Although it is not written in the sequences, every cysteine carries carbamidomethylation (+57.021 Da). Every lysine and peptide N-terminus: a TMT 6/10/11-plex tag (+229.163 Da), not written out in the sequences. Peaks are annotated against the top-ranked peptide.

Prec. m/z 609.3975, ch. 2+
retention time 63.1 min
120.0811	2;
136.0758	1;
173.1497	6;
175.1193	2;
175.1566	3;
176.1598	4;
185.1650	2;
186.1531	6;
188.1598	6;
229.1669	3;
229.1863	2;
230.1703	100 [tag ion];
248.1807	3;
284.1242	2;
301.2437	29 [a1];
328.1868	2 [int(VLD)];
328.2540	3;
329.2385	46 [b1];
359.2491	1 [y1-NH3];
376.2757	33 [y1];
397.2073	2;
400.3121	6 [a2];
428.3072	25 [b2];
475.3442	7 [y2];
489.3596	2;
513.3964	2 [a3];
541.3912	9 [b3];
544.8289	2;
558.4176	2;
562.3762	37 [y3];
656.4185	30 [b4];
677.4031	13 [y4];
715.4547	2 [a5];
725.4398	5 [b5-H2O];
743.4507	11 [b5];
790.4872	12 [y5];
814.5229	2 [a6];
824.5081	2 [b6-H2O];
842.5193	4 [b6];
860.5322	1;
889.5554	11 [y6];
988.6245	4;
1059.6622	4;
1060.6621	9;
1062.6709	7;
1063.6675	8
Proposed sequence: VVLDSVK (very strong)
Modifications: only the fixed ones
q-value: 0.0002
From protein: Tubulin-specific chaperone A (Tbca, P48428)
Observed mass: 1216.780 Da

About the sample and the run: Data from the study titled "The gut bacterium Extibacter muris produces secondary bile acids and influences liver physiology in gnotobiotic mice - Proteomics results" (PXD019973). Organism of origin: Mus musculus. Mice were colonized from birth with the minimal microbiota Oligo-MM with or without Extibacter muris and fed a low-fat or high-fat diet for eight weeks. Liver proteomes were measured by TMT-labelled untargeted proteomics to assess the effect of E. muris colonization. Conditions of this sample: material: liver. Cleaved with trypsin. The instrument used was Q Exactive HF.